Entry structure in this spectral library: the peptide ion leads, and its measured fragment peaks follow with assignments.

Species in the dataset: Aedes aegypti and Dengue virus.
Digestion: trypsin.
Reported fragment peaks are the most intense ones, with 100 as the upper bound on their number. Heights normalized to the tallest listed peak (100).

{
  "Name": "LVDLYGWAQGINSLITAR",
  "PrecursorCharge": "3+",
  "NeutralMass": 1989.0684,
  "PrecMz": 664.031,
  "Mz": [143.116, 147.112, 159.091, 175.119, 185.164, 200.102, 201.122, 210.022, 213.160, 244.107, 246.155, 328.186, 332.175, 347.203, 392.179, 441.269, 460.286, 519.292, 573.369, 606.326, 611.293, 660.402, 684.836, 737.388, 749.359, 749.843, 756.441, 757.414, 774.443, 812.392, 927.530, 933.508, 944.550, 1055.575, 1072.603, 1143.641],
  "height": [9, 6, 31, 20, 51, 20, 18, 5, 32, 19, 6, 46, 18, 31, 6, 6, 56, 20, 26, 7, 9, 40, 6, 6, 8, 9, 8, 10, 100, 7, 8, 7, 58, 17, 24, 18],
  "ann": ["", "", "immonium W", "y1", "a2", "int. AQ", "int. SL", "", "b2", "int. GW", "y2", "b3", "", "y3", "int. DLY", "b4", "y4", "", "y5", "", "", "y6", "", "", "", "", "", "y7-NH3", "y7", "", "y9-NH3", "", "y9", "y10-NH3", "y10", "y11"]
}
Confidence: 99%